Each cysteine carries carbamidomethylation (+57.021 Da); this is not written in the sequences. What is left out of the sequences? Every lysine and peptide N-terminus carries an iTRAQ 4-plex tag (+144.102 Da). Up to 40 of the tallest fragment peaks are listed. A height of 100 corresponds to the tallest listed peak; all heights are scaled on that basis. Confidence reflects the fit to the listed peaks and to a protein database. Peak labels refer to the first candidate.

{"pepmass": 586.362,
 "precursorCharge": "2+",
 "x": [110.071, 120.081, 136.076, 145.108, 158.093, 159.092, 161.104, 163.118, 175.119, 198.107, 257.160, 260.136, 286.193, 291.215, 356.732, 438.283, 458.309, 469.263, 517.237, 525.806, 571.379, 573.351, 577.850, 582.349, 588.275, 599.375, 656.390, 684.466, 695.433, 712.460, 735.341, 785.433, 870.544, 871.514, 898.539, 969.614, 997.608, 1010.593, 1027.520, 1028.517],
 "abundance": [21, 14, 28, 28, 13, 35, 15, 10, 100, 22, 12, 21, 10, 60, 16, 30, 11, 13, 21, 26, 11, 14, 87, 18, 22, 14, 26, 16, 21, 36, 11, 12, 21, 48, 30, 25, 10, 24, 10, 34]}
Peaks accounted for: 175.12 -> y1, 573.35 -> y4, 871.51 -> y7, 599.38 -> b4, 712.46 -> b5, 356.73 -> b5 2+, 898.54 -> b6, 997.61 -> b7, 158.09 -> y1-NH3, 257.16 -> y2-NH3, 469.26 -> b3-NH3, 582.35 -> b4-NH3, 695.43 -> b5-NH3, 571.38 -> a4, 684.47 -> a5, 870.54 -> a6, 969.61 -> a7, 577.85 -> parent-NH3 2+, 159.09 -> imm. W, 145.11 -> tag ion
Possible peptides:
- RGQILWVR - 98%
Chemical formula: C51[13C]3H90N17[15N]O11
Intensity explained: 57%
Backbone bonds with an ion: 5 of 7
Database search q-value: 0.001
Protein: Plasma membrane calcium-transporting ATPase 4 (Atp2b4, Q6Q477)
Residues: 1089-1096
Residues whose order the peaks leave open: G2-I4

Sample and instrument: Species: Mus musculus. The sample: material: sperm; itraq mix: Cmtm4 knockout and wild type. Proteins were digested with trypsin. The peptides were measured on Q Exactive.